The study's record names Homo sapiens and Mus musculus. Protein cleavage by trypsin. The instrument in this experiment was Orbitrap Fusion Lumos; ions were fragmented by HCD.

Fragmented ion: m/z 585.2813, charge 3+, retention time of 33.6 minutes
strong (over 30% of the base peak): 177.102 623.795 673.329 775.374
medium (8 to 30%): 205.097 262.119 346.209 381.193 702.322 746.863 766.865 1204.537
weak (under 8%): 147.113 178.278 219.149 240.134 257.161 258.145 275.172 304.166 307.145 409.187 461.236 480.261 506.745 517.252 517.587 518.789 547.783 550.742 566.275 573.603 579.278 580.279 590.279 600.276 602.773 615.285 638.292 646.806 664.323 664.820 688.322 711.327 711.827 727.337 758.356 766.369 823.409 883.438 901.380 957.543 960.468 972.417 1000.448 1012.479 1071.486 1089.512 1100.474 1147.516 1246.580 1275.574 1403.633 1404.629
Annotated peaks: 147.113 -> y1, 177.102 -> a2, 205.097 -> b2, 257.161 -> y2-H2O, 258.145 -> y2-NH3, 262.119 -> b3, 275.172 -> y2, 304.166 -> internal GFV, 346.209 -> y3, 381.193 -> a4, 409.187 -> b4, 461.236 -> y4, 506.745 -> y8(2+), 517.252 -> y13(3+), 517.587 -> y13(3+)+i, 566.275 -> y14(3+), 579.278 -> parent-H2O(3+), 580.279 -> y9(2+), 590.279 -> y5, 615.285 -> y10-NH3(2+), 623.795 -> y10(2+), 664.323 -> y11-H2O(2+), 664.820 -> y11-NH3(2+), 673.329 -> y11(2+), 727.337 -> y6, 746.863 -> y12(2+), 766.369 -> y13-H2O(2+), 766.865 -> y13-NH3(2+), 775.374 -> y13(2+), 883.438 -> y7, 1012.479 -> y8, 1246.580 -> y10
Candidate: GFGFVSFERHEDAQK - 99%
Molecular formula: C79H112N22O24 | Theoretical neutral mass: 1752.8220 Da | Error: +0.1 ppm | Intensity explained: 81% | Bonds covered: 14 of 14 | Measured neutral mass: 1752.822 Da | Order not shown by the fragments: none